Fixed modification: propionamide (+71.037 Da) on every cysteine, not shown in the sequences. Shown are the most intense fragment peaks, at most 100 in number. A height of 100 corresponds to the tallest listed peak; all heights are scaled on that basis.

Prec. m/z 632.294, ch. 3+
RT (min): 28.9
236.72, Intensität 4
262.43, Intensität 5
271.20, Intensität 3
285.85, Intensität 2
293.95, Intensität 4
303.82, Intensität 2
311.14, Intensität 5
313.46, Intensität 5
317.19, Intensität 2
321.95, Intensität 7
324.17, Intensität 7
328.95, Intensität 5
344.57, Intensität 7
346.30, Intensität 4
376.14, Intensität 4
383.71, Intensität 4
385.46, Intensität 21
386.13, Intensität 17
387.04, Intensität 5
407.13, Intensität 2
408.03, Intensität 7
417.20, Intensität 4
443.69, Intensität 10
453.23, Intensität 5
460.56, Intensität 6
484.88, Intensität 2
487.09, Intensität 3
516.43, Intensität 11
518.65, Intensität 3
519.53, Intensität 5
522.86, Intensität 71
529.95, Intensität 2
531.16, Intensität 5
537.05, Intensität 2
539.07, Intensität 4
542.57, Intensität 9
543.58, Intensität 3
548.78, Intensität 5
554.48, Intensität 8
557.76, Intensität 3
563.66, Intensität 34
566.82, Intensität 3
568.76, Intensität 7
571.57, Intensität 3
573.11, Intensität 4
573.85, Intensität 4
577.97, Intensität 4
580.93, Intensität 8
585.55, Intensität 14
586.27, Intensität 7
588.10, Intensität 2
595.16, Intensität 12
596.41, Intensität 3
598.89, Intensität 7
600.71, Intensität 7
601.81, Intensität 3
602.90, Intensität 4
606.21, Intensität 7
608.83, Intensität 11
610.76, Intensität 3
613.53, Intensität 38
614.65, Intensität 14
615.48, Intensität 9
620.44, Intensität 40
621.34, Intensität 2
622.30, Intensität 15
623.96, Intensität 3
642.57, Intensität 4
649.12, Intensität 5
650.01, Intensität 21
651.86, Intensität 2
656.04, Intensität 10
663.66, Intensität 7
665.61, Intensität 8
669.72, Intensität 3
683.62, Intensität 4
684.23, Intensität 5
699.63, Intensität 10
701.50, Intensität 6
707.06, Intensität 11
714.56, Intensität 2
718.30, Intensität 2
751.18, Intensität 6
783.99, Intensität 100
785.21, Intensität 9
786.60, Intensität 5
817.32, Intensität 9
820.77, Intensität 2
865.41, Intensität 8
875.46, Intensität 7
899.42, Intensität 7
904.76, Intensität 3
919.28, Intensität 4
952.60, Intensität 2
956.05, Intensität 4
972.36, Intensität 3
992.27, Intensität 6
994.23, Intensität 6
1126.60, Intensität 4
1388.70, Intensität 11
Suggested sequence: QSIPASGQPGSPHEMESR, 90%
Calculated mass: 1893.8639 Da | Intensity explained: 32% | Source protein: Lysozyme inhibitor LprI-like N-terminal domain-containing protein (Defa_17180, A0ABQ0E9C6) | Location: 38-55 | Residues the ladder does not order: Q1-I3, P4-A5, S6-Q8, P9-G10, H13-E16, S17-R18
Ion assignments:
443.69 → y7^2
972.36 → y8
1126.60 → y10
563.66 → y10^2
699.63 → y13^2
783.99 → y15^2
522.86 → y15^3
385.46 → b8^2
554.48 → b12^2
817.32 → b16^2
311.14 → b3-18

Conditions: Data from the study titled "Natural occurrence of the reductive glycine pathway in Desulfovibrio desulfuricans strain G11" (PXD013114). The material is from Desulfovibrio falkowii. Cell pellets sonicated; 10 µg protein on C18 Empore stage-tip, DTT reduction, alkylation, on-tip trypsin digestion; nanoLC (Magic C18AQ) with LTQ-Orbitrap XL, label-free. The sample: strain: G11 (DSM 7057); material: cells; medium: heterotrophic (acetate/H2/CO2/sulphate); time: late exponential phase. Digest: trypsin. Which fragmentation method? CID. MS2 resolution: low (0.5 m/z tolerance).